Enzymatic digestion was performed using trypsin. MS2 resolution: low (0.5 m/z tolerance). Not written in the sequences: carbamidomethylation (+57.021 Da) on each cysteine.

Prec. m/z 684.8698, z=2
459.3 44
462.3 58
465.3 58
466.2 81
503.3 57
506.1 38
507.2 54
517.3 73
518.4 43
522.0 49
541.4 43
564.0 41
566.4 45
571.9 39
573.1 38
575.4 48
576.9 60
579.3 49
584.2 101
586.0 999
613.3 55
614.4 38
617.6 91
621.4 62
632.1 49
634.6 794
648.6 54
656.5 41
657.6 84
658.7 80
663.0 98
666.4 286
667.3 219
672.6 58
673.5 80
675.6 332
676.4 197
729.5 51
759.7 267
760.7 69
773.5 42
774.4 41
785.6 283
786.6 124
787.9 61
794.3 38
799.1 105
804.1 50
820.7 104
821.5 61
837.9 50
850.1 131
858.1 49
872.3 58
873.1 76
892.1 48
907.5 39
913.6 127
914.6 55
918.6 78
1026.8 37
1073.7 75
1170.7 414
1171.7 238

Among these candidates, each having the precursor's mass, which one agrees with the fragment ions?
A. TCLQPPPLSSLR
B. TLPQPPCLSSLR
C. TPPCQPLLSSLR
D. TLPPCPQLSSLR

Best fit: C
A count of matched b and y ions gives 7 for A, 6 for B, 11 for C and 6 for D.

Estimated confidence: 0.99
Identified fragments:
- y4, 462.3
- y5, 575.4
- y7, 785.6
- y8, 913.6
- y9, 1073.7
- y10, 1170.7
- y10++, 586.0
- y11++, 634.6
- b5, 584.2
- b8, 907.5
- b5-H2O, 566.4
- parent-H2O++, 675.6
- y7 isotope, 786.6
- y8 isotope, 914.6
- y10 isotope, 1171.7